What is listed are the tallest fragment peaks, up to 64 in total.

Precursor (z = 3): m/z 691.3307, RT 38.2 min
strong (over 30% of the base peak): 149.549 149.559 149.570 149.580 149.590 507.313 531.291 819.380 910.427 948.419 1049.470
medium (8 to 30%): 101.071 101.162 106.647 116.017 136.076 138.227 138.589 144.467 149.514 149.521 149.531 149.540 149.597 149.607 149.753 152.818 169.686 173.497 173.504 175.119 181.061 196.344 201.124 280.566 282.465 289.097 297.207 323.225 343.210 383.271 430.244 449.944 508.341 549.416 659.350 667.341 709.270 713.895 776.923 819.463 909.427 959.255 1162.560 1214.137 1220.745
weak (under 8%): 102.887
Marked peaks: 175.119 is y1 +R; 343.210 is y3 +PA; 430.244 is y4 +S; 531.291 is y5 +T; 659.350 is y6 +Q; 819.380 is y7 +C(cam); 948.419 is y8 +E; 1049.470 is y9 +T; 1162.560 is y10 +I; 507.313 is b2 +(tmtpro)-TT; 667.341 is b3 +C(cam); 910.427 is b5 +QD; 101.071 is immonium Q
Suggested sequence: (tmtpro)-TTC(cam)QDITEC(cam)QTSPAR (0.99)
Modified residues: a TMTpro tag on the N-terminus, carbamidomethylation on C3 and carbamidomethylation on C9; Mass error: +3.3 ppm; Explained intensity: 37%; Cleavages seen: 11 of 14; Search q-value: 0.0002; Measured neutral mass: 2070.970 Da; Order not shown by the fragments: T1-T2, Q4-D5, P13-A14

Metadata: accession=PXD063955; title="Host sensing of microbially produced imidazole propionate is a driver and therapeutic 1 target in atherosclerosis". organism=Mus musculus. The proteins underwent trypsin digestion. Run on Orbitrap Fusion, fragmented with HCD.